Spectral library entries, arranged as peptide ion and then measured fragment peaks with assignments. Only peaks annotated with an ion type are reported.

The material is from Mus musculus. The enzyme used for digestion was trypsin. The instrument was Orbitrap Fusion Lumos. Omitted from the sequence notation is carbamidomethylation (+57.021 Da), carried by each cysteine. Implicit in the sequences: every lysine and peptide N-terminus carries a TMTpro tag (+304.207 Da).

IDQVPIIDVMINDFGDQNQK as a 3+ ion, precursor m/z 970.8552
120.0805 4 (immonium F)
183.1488 11 (int PI-CO)
211.1437 11 (int PI)
228.1337 1 (int QV)
229.1180 1 (int ID)
230.0767 2 (int ND)
244.0923 1 (int DQ)
263.1019 1 (int DF)
305.2139 7 (intact tag)
320.1235 1 (int DFG)
324.2279 4 (int PII)
328.1858 1 (int IDV)
343.1606 1 (int DQV)
346.1427 1 (int DVM)
377.1447 1 (int NDF)
390.3030 4 (a1)
418.2979 10 (b1)
439.2546 39 (int PIID)
451.3195 19 (y1)
459.2272 1 (int IDVM)
533.3250 15 (b2)
538.3228 4 (int PIIDV)
562.3508 4 (y2-NH3)
579.3782 7 (y2)
633.3891 5 (a3)
661.3838 47 (b3)
676.3946 2 (y3-NH3)
693.4206 7 (y3)
732.4568 13 (a4)
742.4421 1 (b4-H2O)
760.4516 100 (b4)
804.4537 5 (y4-NH3)
821.4783 5 (y4)
857.5031 2 (b5)
936.5060 2 (y5)
993.5275 6 (y6)
1140.5950 5 (y7)
1198.6990 12 (b8)
1255.6198 1 (y8)
1297.7679 2 (b9)
P(correct): 0.99

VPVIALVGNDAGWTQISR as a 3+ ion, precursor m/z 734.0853
157.1334 4 (int IA-CO)
159.0915 8 (immonium W)
175.1187 9 (y1)
185.1283 9 (int IA)
185.1647 10 (int VI-CO)
197.1283 4 (int PV)
213.1597 5 (int VI)
230.1134 4 (int TQ)
262.1508 7 (y2)
287.0985 4 (int GND)
305.2142 16 (intact tag)
375.2348 4 (y3)
376.2879 10 (a1)
404.2828 59 (b1)
501.3352 9 (b2)
503.2934 5 (y4)
572.4088 5 (a3)
600.4037 100 (b3)
604.3411 13 (y5)
713.4880 61 (b4)
784.5247 75 (b5)
790.4195 8 (y6)
847.4414 24 (y7)
897.6081 13 (b6)
918.4781 36 (y8)
1033.5035 8 (y9)
1147.5479 10 (y10)
1187.5435 9 (y11-NH3)
1204.5688 47 (y11)
1286.6125 4 (y12-NH3)
1303.6326 13 (y12)
P(correct): 0.99

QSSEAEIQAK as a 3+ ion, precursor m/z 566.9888
173.0917 3 (int EA-CO)
183.0760 5 (int EA-H2O)
199.0709 8 (int SE-H2O)
201.0866 11 (int EA)
217.0818 2 (int SE)
226.1632 5 (y1++)
242.1493 5 (int IQ)
305.2140 17 (intact tag)
405.2779 3 (a1)
433.2725 27 (b1)
451.3194 72 (y1)
502.2941 6 (b2-H2O)
520.3046 22 (b2)
522.3565 70 (y2)
579.3403 3 (a3)
589.3259 18 (b3-H2O)
607.3366 17 (b3)
632.4037 5 (y3-H2O)
633.3885 24 (y3-NH3)
650.4149 26 (y3)
708.3836 14 (a4)
718.3677 8 (b4-H2O)
736.3789 74 (b4)
763.4989 6 (y4)
779.4212 8 (a5)
807.4157 54 (b5)
908.4631 15 (a6)
918.4471 3 (b6-H2O)
936.4582 100 (b6)
1049.5406 4 (b7)
P(correct): 0.99

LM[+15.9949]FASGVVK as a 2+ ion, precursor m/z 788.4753
120.0806 26 (immonium F)
305.2142 96 (intact tag)
390.3037 41 (a1)
418.2982 88 (b1)
451.3199 100 (y1)
501.3353 24 (b2-CH4SO)
550.3879 24 (y2)
565.3334 6 (b2)
648.4045 15 (b3-CH4SO)
706.4785 17 (y4)
719.4406 13 (b4-CH4SO)
756.4755 15 (prec-CH4SO++)
793.5098 11 (y5)
806.4737 7 (b5-CH4SO)
863.4943 17 (b6-CH4SO)
864.5491 9 (y6)
962.5615 16 (b7-CH4SO)
1094.6536 6 (y8-CH4SO)
P(correct): 0.99

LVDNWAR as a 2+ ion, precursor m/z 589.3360
112.0867 5 (immonium R-NH3)
158.0920 19 (y1-NH3)
159.0913 51 (immonium W)
175.1185 64 (y1)
187.1071 3 (int VD-CO)
215.1023 5 (int VD)
229.1292 10 (y2-NH3)
230.0769 6 (int DN)
246.1558 9 (y2)
273.1341 17 (int NW-CO)
301.1292 13 (int NW)
305.2139 40 (intact tag)
329.1454 8 (int VDN)
372.1658 4 (int NWA)
390.3034 17 (a1)
415.2084 7 (y3-NH3)
416.1551 4 (int DNW)
418.2978 28 (b1)
432.2337 8 (y3)
515.2249 3 (int VDNW)
517.3664 5 (b2)
529.2512 20 (y4-NH3)
546.2776 100 (y4)
632.3926 22 (b3)
644.2799 5 (y5-NH3)
661.3044 8 (y5)
746.4355 26 (b4)
760.3719 6 (y6)
P(correct): 0.99

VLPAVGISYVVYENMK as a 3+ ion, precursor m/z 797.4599
136.0755 37 (immonium Y)
201.1230 4 (int IS)
223.1075 6 (int SY-CO)
235.1439 6 (int YV-CO)
240.1340 13 (int GIS-H2O)
251.1025 6 (int SY)
258.1445 5 (int GIS)
263.1388 5 (int YV)
293.1130 3 (int YE)
305.2140 14 (intact tag)
325.1869 4 (int PAVG)
350.1709 4 (int SYV)
376.2879 5 (a1)
404.2826 26 (b1)
451.3197 45 (y1)
517.3668 56 (b2)
582.3602 16 (y2)
614.4193 16 (b3)
657.4618 4 (a4)
679.3770 4 (y3-NH3)
685.4565 99 (b4)
696.4028 22 (y3)
756.5298 10 (a5)
784.5247 65 (b5)
825.4452 14 (y4)
841.5459 100 (b6)
954.6299 18 (b7)
971.4827 3 (y5-NH3)
988.5078 19 (y5)
1023.6513 49 (b8-H2O)
1041.6624 19 (b8)
1087.5758 10 (y6)
1186.7161 6 (b9-H2O)
P(correct): 0.99